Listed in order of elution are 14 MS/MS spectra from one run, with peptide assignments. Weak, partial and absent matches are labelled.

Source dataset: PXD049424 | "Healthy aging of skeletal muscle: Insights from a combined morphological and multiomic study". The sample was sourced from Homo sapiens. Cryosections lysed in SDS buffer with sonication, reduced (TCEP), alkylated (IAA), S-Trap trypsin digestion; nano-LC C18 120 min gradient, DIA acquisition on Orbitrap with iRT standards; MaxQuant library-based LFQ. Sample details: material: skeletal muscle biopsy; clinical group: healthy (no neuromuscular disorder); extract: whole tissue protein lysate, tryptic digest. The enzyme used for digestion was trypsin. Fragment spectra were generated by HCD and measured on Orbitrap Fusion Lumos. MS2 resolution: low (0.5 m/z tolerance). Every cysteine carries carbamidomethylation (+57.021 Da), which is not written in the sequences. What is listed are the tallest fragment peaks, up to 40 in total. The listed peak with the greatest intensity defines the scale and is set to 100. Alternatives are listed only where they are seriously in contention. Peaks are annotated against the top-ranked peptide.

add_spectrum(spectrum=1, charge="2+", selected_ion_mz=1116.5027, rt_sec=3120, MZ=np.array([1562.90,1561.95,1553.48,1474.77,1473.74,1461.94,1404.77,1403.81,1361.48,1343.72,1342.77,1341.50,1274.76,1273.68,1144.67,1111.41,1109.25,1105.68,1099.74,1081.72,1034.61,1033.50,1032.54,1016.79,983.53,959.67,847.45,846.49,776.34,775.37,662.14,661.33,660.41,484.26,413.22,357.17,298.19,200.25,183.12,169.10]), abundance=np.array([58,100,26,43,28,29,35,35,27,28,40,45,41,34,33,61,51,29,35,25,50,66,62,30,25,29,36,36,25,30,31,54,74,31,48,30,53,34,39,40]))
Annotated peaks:
660.41: y6
1032.54: y10
169.10: b2
846.49: y8
1273.68: y12
484.26: b5
775.37: y7
1473.74: y14
Suggested sequence: APAEDGMSAELQGEAN[Deamidated]GLDEVK - 85%
Modifications: deamidation on N16
Share of listed intensity explained: 21%

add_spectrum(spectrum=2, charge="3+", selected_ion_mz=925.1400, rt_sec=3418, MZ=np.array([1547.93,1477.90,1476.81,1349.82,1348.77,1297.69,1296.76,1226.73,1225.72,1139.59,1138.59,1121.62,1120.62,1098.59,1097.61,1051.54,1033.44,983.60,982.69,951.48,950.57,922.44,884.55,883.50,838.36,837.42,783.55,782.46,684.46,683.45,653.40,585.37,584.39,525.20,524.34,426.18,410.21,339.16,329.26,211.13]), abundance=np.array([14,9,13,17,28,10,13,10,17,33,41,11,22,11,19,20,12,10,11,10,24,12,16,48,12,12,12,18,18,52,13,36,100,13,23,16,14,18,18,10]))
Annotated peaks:
584.39: y6
683.45: y7
883.50: y9
1138.59: b11
585.37: y6 13C
1139.59: b11 13C
1348.77: b13
950.57: b9
524.34: b5
1120.62: b11-H2O
1051.54: b10
1097.61: y11
684.46: y7 13C
782.46: y8
329.26: y3
1225.72: y12
1349.82: b13 13C
884.55: y9 13C
1547.93: b15
1296.76: y13
1476.81: b14
838.36: b16^2
837.42: b8
1098.59: y11 13C
982.69: y10
1121.62: b11-H2O 13C
951.48: b9 13C
1297.69: y13 13C
1226.73: y12 13C
1477.90: b14 13C
Suggested sequence: HGLSEPSEITSPIQAQDVTVVPSAPGR at M+1 - 60%; HGLSEPSEITSPIQAQ[Deamidated]DVTVVPSAPGR - 15%; HGLSEPSEITSPIQ[Deamidated]AQDVTVVPSAPGR - 10%

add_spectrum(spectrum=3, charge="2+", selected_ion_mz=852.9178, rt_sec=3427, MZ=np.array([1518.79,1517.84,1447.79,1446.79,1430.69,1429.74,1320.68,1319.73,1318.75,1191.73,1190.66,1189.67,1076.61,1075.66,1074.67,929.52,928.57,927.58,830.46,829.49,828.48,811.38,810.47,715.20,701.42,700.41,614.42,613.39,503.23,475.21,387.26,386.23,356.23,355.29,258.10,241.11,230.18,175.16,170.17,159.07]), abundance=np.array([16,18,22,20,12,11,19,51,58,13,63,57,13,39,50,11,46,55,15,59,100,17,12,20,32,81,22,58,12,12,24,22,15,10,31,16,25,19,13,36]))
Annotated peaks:
828.48: y7
700.41: y6
829.49: y7 13C
1318.75: y11
613.39: y5
1189.67: y10
927.58: y8
1319.73: y11 13C
1074.67: y9
1075.66: y9 13C
701.42: y6 13C
258.10: b2
230.18: a2
387.26: b3 or y3
1447.79: y12
614.42: y5 13C
175.16: y1
241.11: b2-NH3
1518.79: y13
1430.69: y12-NH3
810.47: y7-H2O
1429.74: y12-H2O
Suggested sequence: WAQ[Deamidated]EDFVQSPELVR - 35%; WAQEDFVQSPELVR at M+1 - 20%; WAQEDFVQ[Deamidated]SPELVR - 20%

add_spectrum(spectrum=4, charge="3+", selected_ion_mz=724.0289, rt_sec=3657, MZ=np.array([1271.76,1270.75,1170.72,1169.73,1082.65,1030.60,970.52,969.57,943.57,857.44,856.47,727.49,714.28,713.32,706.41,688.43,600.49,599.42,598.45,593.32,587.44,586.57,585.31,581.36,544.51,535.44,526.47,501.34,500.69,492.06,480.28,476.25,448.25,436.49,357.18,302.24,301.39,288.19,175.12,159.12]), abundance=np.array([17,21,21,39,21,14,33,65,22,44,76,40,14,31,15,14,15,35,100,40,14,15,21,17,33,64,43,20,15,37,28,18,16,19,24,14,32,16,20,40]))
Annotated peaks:
598.45: y5
856.47: y7
969.57: y8
535.44: b8-H2O^2
857.44: y7 13C
727.49: y6
159.12: imm W
1169.73: y10
599.42: y5 13C
970.52: y8 13C
544.51: b8^2
713.32: b5
357.18: b5^2
1170.72: y10 13C
585.31: b4
1082.65: y9
1270.75: y11
175.12: y1
501.34: y4
581.36: y5-NH3
1271.76: y11 13C
288.19: y2
448.25: b3
500.69: b7^2
714.28: b5 13C
Suggested sequence: HYFHQWTSLLEEPNVIR at M+1 - 80%

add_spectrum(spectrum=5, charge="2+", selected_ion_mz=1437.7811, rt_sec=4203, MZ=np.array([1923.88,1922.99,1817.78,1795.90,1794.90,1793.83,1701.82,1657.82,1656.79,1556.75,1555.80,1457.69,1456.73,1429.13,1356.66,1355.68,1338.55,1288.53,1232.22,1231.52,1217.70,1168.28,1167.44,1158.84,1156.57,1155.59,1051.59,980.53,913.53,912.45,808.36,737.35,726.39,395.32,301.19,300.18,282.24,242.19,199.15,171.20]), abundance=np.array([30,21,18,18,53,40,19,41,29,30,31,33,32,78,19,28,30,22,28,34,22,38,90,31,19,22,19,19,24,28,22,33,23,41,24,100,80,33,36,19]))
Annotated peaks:
300.18: b3
1167.44: y20^2
282.24: b3-H2O
1429.13: precursor-NH3^2
1794.90: y15 13C
395.32: b4-H2O
1793.83: y15
199.15: b2
1231.52: y21^2
1457.69: y12 13C
1456.73: y12
1555.80: y13
1556.75: y13 13C
1338.55: y11-NH3 or y23^2
1923.88: y16 13C
1656.79: y14
1355.68: y11
912.45: y7
726.39: y5
1217.70: b11
1155.59: y9
1922.99: y16
1356.66: y11 13C
171.20: a2
1156.57: y9 13C
Suggested sequence: VVTLKPTVLEHTVTSLNEGEQYLFR at M+1 - 90%; VVTLKPTVLEHTVTSLN[Deamidated]EGEQYLFR - 5%
Either deamidation, or the instrument picked a heavier isotope.
Modifications: none
Share of listed intensity explained: 71%

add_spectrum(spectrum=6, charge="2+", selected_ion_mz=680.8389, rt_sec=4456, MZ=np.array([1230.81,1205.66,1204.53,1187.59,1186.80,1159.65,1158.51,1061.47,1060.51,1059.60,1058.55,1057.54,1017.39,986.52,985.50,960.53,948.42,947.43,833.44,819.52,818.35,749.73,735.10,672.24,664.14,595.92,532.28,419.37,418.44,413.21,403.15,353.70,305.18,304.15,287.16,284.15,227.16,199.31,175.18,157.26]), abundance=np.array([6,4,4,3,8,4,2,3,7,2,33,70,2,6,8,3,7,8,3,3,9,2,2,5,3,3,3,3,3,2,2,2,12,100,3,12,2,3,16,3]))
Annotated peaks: no ion series assigned
Suggested sequence: unknown

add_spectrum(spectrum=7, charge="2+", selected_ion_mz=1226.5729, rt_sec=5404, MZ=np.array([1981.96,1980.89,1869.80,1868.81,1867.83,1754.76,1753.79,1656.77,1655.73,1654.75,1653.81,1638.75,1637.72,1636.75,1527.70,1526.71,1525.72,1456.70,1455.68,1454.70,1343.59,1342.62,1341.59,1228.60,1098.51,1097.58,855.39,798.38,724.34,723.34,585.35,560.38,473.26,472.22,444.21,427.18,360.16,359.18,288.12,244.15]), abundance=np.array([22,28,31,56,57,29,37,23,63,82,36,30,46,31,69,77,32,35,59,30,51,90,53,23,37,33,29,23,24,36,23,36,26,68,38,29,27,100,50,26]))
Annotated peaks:
359.18: b4
1654.75: y14
472.22: b5
1655.73: y14 13C
1867.83: y16
1868.81: y16 13C
1341.59: y11
288.12: b3
1637.72: y14-NH3
444.21: a5
1753.79: y15
560.38: y5
723.34: y6
1097.58: y9
1525.72: y13
1454.70: y12
1638.75: y14-NH3 13C
1754.76: y15 13C
1980.89: y17
360.16: b4 13C
473.26: b5 13C
798.38: b8
585.35: b6
1981.96: y17 13C
Suggested sequence: DGDAIINVQ[Deamidated]AIDEGWMYGTVQR - 25%; DGDAIINVQAIDEGWMYGTVQ[Deamidated]R - 15%
Same sequence; the site is what is uncertain.

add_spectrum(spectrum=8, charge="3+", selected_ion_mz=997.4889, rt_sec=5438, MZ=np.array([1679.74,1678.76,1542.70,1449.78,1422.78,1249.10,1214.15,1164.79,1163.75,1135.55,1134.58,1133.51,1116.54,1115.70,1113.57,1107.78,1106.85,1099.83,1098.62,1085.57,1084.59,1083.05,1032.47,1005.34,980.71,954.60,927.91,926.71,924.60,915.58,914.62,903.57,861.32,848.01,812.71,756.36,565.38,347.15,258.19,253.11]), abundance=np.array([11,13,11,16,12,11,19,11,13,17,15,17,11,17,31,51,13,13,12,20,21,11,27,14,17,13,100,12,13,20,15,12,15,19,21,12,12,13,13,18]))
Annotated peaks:
1107.78: b18^2
1032.47: b8
1084.59: y10
253.11: b2-NH3
1133.51: b9
914.62: y8
1134.58: b9 13C
1678.76: b13
258.19: y2-H2O
347.15: y3
565.38: y5
756.36: b6
1422.78: b24^2
903.57: b7
1098.62: b18-H2O^2
1542.70: y14
1249.10: b21^2
1679.74: b13 13C
Suggested sequence: LRPEEMFETWEDDLN[Deamidated]GIHIVAFAEK - 60%; LRPEEMFETWEDDLNGIHIVAFAEK at M+1 - 20%
Either deamidation, or the instrument picked a heavier isotope.

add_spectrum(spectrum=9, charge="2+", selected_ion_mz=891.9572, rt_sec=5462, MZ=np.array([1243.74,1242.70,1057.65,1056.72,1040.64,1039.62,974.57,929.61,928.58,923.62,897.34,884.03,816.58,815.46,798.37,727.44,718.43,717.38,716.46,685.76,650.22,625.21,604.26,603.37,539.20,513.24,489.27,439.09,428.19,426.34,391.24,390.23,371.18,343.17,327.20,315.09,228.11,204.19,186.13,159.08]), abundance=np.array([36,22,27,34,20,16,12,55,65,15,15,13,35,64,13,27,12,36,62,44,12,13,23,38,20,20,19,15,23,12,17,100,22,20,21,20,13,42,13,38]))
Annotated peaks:
390.23: y3
928.58: y8
815.46: y7
716.46: y6
204.19: y2
603.37: y5
159.08: imm W
717.38: y6 13C
816.58: y7 13C
1056.72: y9
727.44: b7
1057.65: y9 13C
1242.70: y10
327.20: a4
513.24: a6
489.27: y4
391.24: y3 13C
1039.62: y9-NH3
186.13: y2-H2O
Suggested sequence: GLSD[Dehydrated]GEWQLVLNVWGK - 50%; GLS[Dehydrated]DGEWQLVLNVWGK - 20%; GLSDGE[Dehydrated]WQLVLNVWGK - 15%
Same sequence; the site is what is uncertain.

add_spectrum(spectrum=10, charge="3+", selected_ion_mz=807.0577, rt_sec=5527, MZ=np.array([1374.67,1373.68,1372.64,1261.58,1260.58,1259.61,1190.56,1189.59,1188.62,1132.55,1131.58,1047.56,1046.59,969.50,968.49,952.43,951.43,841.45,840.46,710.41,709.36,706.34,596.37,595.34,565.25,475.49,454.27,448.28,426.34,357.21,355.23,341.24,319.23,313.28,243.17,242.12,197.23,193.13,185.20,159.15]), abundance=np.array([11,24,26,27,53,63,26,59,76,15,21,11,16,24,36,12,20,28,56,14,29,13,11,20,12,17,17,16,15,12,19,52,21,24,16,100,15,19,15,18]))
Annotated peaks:
242.12: b3
1189.59: y10
341.24: b4
841.45: y7
1190.56: y10 13C
313.28: a4
969.50: y8
319.23: y3
595.34: y5
951.43: y8-H2O
159.15: imm W
454.27: b5
1046.59: b10
448.28: y4
1132.55: y9
426.34: a5
710.41: y6
1047.56: b10 13C
Suggested sequence: GALVLGYEGWLAGYQMN[Deamidated]FETAK - 45%; GALVLGYEGWLAGYQ[Deamidated]MNFETAK - 35%; GALVLGYEGWLAGYQMNFETAK at M+1 - 10%

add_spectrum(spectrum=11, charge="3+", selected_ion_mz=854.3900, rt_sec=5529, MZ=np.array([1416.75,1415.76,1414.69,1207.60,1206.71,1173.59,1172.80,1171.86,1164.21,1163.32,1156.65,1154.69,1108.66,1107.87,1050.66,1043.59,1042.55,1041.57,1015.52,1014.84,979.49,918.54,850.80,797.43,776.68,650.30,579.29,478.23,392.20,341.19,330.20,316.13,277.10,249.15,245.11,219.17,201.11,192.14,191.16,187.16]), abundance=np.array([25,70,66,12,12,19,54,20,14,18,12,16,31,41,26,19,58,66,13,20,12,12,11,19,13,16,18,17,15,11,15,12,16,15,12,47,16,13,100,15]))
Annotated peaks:
191.16: a2
1415.76: y12 13C
1041.57: y9
1414.69: y12
219.17: b2
1107.87: y19^2
1014.84: y17^2
797.43: y7
579.29: y5
478.23: y4
201.11: b2-H2O
650.30: y6
1154.69: y10
330.20: b3-H2O
776.68: y13^2
Suggested sequence: AFEDAAEEFHPYIPFFATFD[Dehydrated]SK - 55%; AFEDAAEEFHPYIPFFATFDS[Dehydrated]K - 30%
Same sequence; the site is what is uncertain.

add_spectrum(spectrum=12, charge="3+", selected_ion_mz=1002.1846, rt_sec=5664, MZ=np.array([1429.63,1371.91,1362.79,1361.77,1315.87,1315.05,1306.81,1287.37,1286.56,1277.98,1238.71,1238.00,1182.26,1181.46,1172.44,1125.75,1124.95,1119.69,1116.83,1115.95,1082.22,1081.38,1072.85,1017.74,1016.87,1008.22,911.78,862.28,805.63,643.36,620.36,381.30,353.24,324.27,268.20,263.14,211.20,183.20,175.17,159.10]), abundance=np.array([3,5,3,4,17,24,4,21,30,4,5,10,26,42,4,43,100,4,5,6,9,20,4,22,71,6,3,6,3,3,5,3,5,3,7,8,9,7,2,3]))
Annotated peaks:
1124.95: y19^2
1016.87: y17^2
1181.46: y20^2
1286.56: y22^2
1315.05: y23^2
1081.38: y18^2
1238.00: y21^2
263.14: b2
1008.22: y17-H2O^2
1371.91: y24^2
620.36: y5
643.36: b6
175.17: y1
Suggested sequence: FDLGPLLSEPLVLYN[Deamidated]QNLSNRPSFNR - 35%; FDLGPLLSEPLVLYNQN[Deamidated]LSNRPSFNR - 20%; FDLGPLLSEPLVLYNQNLSN[Deamidated]RPSFNR - 20%; FDLGPLLSEPLVLYNQ[Deamidated]NLSNRPSFNR - 15%
Same sequence; the site is what is uncertain.

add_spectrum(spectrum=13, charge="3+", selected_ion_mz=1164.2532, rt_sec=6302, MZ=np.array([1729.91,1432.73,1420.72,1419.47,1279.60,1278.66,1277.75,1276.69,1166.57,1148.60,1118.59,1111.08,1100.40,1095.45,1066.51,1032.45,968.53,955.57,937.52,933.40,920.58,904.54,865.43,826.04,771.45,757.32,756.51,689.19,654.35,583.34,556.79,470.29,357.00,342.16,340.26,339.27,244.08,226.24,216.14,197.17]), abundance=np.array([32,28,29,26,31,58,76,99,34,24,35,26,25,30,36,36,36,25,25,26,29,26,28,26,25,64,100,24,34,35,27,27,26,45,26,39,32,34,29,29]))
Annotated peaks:
756.51: y7
1276.69: y11
1277.75: y11 13C
1032.45: y9
1066.51: b10
583.34: b11^2
244.08: a3
216.14: y2-H2O
920.58: y16^2
1432.73: y13
826.04: b15^2
771.45: b7
1148.60: b11-NH3
Suggested sequence: SAIRDNNPVVVLENELMYGVPFEFPPEAQSK at M+1 - 90%
Modifications: none
Share of listed intensity explained: 40%

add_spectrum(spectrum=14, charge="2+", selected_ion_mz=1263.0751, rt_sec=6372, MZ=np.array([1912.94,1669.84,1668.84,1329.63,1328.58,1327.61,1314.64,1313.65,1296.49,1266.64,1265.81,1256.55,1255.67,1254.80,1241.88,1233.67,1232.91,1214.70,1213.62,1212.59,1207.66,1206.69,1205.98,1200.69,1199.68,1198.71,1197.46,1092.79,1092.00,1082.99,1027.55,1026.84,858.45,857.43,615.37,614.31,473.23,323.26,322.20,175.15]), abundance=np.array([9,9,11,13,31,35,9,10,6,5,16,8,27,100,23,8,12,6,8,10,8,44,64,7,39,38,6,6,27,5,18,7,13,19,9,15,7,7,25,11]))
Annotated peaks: no ion series assigned
Suggested sequence: unidentified